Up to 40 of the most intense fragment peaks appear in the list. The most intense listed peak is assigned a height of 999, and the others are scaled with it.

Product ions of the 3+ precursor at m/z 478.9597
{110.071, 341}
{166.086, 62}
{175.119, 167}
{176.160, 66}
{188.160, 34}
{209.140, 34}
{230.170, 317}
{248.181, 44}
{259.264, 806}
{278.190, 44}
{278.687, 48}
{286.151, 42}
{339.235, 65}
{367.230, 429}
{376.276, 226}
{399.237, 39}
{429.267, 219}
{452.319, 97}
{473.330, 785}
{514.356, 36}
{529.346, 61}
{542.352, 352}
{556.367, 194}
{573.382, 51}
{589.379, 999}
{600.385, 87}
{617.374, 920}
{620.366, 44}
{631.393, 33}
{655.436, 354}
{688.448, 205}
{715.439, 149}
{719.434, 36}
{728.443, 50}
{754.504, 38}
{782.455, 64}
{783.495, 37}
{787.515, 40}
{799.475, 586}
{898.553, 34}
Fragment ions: y1 +K[+229.1629] = 376.276 | y2 +P = 473.330 | y3 +M[+15.9949] = 620.366 | y4 +V = 719.434 | b1 +[+229.1629]-H = 367.230 | b3 +IH = 617.374 | y3-CH4SO = 556.367 | y4-CH4SO = 655.436 | y5-CH4SO = 754.504 | b6-CH4SO = 898.553 | a1 = 339.235 | a2 = 452.319 | a3 = 589.379 | immonium H = 110.071 | cleaved tag = 230.170
Top hit: [+229.1629]-HIHVVM[+15.9949]PK[+229.1629] (99%)
Molecular formula: C60[13C]8H113N15[15N]2O14S; Calculated monoisotopic mass: 1433.8583 Da; Matched intensity: 59%; Cleavages seen: 6 of 7; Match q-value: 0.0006; Protein: Diacylglycerol kinase (dagK, O31502); Taxon: Bacillus subtilis; Order taken from the database: I2-H3

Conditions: Sampled organism(s): Bacillus subtilis PY79. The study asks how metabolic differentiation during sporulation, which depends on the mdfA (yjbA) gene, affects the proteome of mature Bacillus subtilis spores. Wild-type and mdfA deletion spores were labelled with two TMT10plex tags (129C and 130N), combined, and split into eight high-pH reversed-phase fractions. Sample details: strain: PY79; material: mature spores; extract: high pH reversed-phase peptide fraction; fraction: 6. The proteins were cleaved with trypsin. MS used: Orbitrap Fusion.